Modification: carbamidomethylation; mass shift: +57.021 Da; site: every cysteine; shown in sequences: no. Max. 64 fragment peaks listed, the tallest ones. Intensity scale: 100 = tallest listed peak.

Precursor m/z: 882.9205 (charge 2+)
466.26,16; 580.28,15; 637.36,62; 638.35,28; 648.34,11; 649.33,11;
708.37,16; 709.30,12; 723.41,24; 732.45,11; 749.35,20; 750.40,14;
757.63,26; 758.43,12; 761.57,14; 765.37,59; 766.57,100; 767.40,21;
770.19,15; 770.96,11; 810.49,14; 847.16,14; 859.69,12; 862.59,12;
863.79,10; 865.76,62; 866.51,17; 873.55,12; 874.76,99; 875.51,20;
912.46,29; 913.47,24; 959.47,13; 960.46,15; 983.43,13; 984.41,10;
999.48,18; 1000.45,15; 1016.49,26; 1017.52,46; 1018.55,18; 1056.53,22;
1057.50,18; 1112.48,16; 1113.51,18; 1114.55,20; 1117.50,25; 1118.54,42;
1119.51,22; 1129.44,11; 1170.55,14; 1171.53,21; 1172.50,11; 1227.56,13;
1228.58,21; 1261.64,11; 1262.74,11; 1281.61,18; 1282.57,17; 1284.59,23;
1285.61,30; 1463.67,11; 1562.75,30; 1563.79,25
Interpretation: LLEEYTGSDYQYVGK
Match confidence: 99%
Modified residues: none
Chemical formula: C80H117N17O28
Peptide ends: one end was not made by the enzyme
Residues whose order the peaks leave open: L1-Y5, S8-Y10, Y12-K15
Fragment ions: y4 = 466.26; y8 = 959.47; y9 = 1016.49; y10 = 1117.50; b5 = 648.34; b6 = 749.35; b10 = 1171.53; y9-NH3 = 999.48; b11-H2O = 1281.61; prec-NH3^2+ = 874.76; b10 iso1 = 1172.50

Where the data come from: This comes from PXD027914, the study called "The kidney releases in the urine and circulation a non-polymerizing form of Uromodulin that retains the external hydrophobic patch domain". The sample material stems from Homo sapiens. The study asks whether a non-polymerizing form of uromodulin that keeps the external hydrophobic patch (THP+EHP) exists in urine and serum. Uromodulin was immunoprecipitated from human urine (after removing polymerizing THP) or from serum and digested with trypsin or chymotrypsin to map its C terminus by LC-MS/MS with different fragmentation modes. Sample details: method: Orbitrap Fusion Lumos, trypsin digest, CID. The proteins were cleaved with trypsin. Precursor fragmentation: CID. MS2 resolution: low (0.5 m/z tolerance).